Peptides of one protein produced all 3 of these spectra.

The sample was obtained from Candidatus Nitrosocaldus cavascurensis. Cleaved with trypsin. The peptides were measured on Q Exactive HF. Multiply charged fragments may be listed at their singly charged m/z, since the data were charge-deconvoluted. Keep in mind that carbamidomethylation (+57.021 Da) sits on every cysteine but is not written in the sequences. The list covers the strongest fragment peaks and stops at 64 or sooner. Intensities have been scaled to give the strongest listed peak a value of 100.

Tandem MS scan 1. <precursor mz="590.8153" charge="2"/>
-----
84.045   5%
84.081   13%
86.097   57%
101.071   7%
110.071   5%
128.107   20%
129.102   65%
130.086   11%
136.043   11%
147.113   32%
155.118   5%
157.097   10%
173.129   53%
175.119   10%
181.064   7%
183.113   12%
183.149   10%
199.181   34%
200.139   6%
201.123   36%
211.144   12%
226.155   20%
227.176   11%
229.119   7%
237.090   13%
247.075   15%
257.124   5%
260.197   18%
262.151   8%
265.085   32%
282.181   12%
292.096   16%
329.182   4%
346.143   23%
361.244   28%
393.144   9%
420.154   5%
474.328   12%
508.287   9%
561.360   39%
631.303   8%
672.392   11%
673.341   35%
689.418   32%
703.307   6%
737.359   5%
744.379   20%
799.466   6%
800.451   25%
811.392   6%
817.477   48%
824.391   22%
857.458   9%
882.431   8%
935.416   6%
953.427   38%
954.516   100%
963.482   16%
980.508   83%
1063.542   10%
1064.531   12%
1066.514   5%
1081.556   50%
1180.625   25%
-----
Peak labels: 147.113 y1 +K; 260.197 y2 +L; 361.244 y3 +T; 474.328 y4 +L; 561.360 y5 +S; 689.418 y6 +Q; 817.477 y7 +Q; 980.508 y8 +M(+31.99); 1081.556 y9 +T; 201.123 b2 +VT; 129.102 y1-H2O; 130.086 y1-NH3; 672.392 y6-NH3; 799.466 y7-H2O; 800.451 y7-NH3; 963.482 y8-NH3; 1063.542 y9-H2O; 1064.531 y9-NH3; 183.113 b2-H2O; 346.143 b3-H2O; 173.129 a2; 1180.625 p; 237.090 internal TM(+31.99)-CO; 247.075 internal TM(+31.99)-H2O; 257.124 internal QQ; 265.085 internal TM(+31.99); 292.096 internal M(+31.99)Q; 329.182 internal QSL; 393.144 internal TM(+31.99)Q; 420.154 internal M(+31.99)QQ; 84.045 imm(Q-NH3); 84.081 imm(K-NH3); 86.097 imm(L/I); 101.071 imm(Q)
Ranked matches:
1. VTM(+31.99)QQSLTLK (prob. 90%)

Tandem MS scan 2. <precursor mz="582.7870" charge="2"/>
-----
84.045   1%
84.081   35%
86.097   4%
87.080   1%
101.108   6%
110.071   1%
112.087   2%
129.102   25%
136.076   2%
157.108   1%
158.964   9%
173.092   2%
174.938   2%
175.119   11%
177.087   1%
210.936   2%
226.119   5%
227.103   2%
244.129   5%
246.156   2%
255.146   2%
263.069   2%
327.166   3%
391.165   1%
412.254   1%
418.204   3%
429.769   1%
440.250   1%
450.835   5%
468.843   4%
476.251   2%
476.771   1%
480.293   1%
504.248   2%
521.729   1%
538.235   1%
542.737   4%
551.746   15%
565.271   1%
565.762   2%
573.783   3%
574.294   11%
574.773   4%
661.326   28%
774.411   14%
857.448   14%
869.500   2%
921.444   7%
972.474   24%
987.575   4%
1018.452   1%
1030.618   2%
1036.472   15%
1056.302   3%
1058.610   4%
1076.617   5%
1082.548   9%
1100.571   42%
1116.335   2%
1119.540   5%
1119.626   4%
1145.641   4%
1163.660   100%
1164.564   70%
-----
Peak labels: 175.119 y1 +R; 418.204 y3 +NE; 574.294 y5 +GV; 661.326 y6 +S; 774.411 y7 +L; 921.444 y8 +M(+15.99); 1036.472 y9 +D; 244.129 b2 +KD; 391.165 b3 +M(+15.99); 504.248 b4 +L; 157.108 y1-H2O; 857.448 y8-CH4SO; 972.474 y9-CH4SO; 226.119 b2-H2O; 227.103 b2-NH3; 327.166 b3-CH4SO; 440.250 b4-CH4SO; 101.108 a1; 476.251 a4; 573.783 p-H2O++; 1164.564 p; 84.045 imm(E-H2O); 84.081 imm(K-NH3); 86.097 imm(L/I); 112.087 imm(R-NH3)
Ranked matches:
1. KDM(+15.99)LSGVNER (prob. 99%)

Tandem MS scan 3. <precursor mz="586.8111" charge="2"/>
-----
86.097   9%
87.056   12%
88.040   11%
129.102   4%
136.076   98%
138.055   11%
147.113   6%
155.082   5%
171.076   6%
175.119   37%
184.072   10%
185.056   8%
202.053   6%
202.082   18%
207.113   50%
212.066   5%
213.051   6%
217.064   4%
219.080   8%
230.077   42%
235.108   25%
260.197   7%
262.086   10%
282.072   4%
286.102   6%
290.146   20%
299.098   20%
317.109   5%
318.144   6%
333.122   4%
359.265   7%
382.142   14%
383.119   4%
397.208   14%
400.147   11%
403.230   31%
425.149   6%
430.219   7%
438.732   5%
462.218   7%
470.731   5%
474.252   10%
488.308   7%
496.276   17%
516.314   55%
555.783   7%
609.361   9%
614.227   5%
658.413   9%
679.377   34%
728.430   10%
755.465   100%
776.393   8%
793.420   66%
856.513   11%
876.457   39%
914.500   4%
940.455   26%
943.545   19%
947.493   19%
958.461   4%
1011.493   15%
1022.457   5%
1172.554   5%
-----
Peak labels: 147.113 y1 +K; 260.197 y2 +L; 359.265 y3 +V; 488.308 y4 +E; 658.413 y6 +GI; 755.465 y7 +P; 856.513 y8 +T; 943.545 y9 +S; 230.077 b2 +ND; 317.109 b3 +S; 129.102 y1-H2O; 212.066 b2-H2O; 213.051 b2-NH3; 299.098 b3-H2O; 400.147 b4-H2O; 87.056 a1; 202.082 a2; 397.208 internal PGIE; 496.276 internal PGIEV; 609.361 internal PGIEVL; 86.097 imm(L/I); 88.040 imm(D)
Ranked matches:
1. NDSTPGIEVLK (prob. 99%)

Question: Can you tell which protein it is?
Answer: Uncharacterized protein (NCAV_1162, A0A2K5ARU7).

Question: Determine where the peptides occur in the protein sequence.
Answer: KDMLSGVNER (61-70), NDSTPGIEVLK (76-86), VTMQQSLTLK (121-130).

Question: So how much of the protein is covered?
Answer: 9% (31 of 354 residues).